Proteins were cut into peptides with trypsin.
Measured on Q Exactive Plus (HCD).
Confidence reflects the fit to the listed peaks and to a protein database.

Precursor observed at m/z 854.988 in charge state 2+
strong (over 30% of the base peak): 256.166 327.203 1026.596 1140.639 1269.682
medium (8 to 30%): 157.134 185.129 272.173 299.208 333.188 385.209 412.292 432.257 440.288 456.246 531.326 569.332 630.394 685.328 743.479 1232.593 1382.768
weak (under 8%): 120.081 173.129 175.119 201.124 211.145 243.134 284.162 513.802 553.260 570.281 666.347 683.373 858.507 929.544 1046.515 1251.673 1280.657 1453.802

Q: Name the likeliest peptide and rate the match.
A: AIAAIENPADIVVVSAR, probability 99%

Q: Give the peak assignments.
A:
| m/z | ion |
|---|---|
| 1026.596 | y10 |
| 327.203 | b4 |
| 1269.682 | y12 |
| 256.166 | b3 |
| 1140.639 | y11 |
| 185.129 | b2 |
| 1382.768 | y13 |
| 333.188 | y3 |
| 157.134 | a2 |
| 440.288 | b5 |
| 432.257 | y4 |
| 299.208 | a4 |
| 531.326 | y5 |
| 630.394 | y6 |
| 743.479 | y7 |
| 569.332 | b6 |
| 412.292 | a5 |
| 385.209 | internal AAIE |
| 858.507 | y8 |
| 929.544 | y9 |
| 683.373 | b7 |
| 1453.802 | y14 |
| 513.802 | y10 2+ |
| 666.347 | b7-NH3 |
| 175.119 | y1 |
| 1251.673 | y12-H2O |
| 243.134 | internal IE |

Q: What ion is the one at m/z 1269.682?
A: m/z 1269.682 is labelled y12, which refers to the last 12 residues (ENPADIVVVSAR), charge 1+.

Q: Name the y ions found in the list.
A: y1, y3, y4, y5, y6, y7, y8, y9, y10, y11, y12, y13 and y14.

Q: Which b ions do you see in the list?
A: b2, b3, b4, b5, b6 and b7.